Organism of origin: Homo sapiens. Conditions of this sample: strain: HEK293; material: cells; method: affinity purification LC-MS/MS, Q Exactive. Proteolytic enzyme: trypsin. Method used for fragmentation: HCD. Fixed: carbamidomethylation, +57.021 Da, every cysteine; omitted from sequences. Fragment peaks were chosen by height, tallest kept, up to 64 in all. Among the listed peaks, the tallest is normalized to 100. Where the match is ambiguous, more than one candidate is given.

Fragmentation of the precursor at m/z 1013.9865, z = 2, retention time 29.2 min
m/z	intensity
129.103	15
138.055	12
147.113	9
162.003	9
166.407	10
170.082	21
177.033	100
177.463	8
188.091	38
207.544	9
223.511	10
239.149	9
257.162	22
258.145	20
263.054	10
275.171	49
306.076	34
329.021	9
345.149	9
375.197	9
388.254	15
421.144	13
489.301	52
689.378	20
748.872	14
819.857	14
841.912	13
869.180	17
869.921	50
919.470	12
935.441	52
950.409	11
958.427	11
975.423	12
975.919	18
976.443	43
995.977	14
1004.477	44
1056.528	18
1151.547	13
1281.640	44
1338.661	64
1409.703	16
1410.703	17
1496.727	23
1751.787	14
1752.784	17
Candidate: GVMGGQSAGPQHTEAETIQK picked at isotope +1 0.90
Molecular formula: C83H136N26O31S
Calculated mass: 2024.9586 Da
Backbone bonds with an ion: 13 of 19
Protein: General vesicular transport factor p115 (USO1, O60763)
Location: 6-25
Protein's organism: Homo sapiens
Order not fixed by the main ion series: G1-V2, G4-Q6, P10-Q11, T13-E14, A15-E16
Peak assignments: 129.103 a2 | 147.113 y1 | 257.162 y2-H2O | 258.145 y2-NH3 | 275.171 y2 | 388.254 y3 | 489.301 y4 | 689.378 y6 | 748.872 y14 2+ | 819.857 b17 2+ | 869.921 y17 2+ | 919.470 y8 | 935.441 y18 2+ | 1004.477 parent-H2O 2+ | 1056.528 y9 | 1281.640 y11 | 1338.661 y12 | 1409.703 y13 | 1410.703 y13 isotope | 1496.727 y14 | 1751.787 b18 | 1752.784 b18 isotope